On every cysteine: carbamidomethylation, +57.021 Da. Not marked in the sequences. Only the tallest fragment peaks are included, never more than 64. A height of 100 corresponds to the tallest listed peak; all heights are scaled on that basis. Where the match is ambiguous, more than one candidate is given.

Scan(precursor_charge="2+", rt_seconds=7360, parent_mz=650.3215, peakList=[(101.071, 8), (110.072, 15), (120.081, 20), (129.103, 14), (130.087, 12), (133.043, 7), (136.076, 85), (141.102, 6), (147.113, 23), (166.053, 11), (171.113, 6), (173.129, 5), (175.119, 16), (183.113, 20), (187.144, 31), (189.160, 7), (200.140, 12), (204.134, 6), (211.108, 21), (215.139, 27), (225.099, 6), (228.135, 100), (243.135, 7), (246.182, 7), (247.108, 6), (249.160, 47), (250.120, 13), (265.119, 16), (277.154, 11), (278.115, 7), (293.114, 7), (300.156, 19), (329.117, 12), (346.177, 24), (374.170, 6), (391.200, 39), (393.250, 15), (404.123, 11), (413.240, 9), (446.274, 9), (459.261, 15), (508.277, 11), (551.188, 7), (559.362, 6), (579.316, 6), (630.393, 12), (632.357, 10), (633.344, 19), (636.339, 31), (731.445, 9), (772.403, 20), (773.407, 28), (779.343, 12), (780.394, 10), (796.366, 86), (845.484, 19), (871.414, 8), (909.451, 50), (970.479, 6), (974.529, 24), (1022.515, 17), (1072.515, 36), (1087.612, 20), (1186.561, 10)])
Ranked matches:
* LNYLCGADFVK, confident
PTMs: only the fixed ones
Elemental formula: C59H90N14O17S
Theoretical neutral mass: 1298.6329 Da
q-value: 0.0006
Taxon: Gallus gallus
Order not fixed by the main ion series: none
Marked peaks:
120.08,immonium F
129.10,y1-H2O+
130.09,y1-NH3+
133.04,immonium C(cam)
136.08,immonium Y
147.11,y1+
200.14,a2+
211.11,b2-NH3+
228.14,b2+
246.18,y2+
249.16,int. YL-CO
250.12,int. NY-CO
277.15,int. YL
278.12,int. NY
374.17,b3-NH3+
391.20,b3+
393.25,y3+
404.12,int. CGAD
508.28,y4+
579.32,y5+
636.34,y6+
779.34,y7-NH3+
796.37,y7+
909.45,y8+
1072.52,y9+
1186.56,y10+

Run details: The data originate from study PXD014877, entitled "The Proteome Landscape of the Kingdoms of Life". Recorded for this sample: organism: Gallus gallus; fraction: high-pH fraction 7. Cleaved with trypsin. The instrument in this experiment was Q Exactive; ions were fragmented by HCD.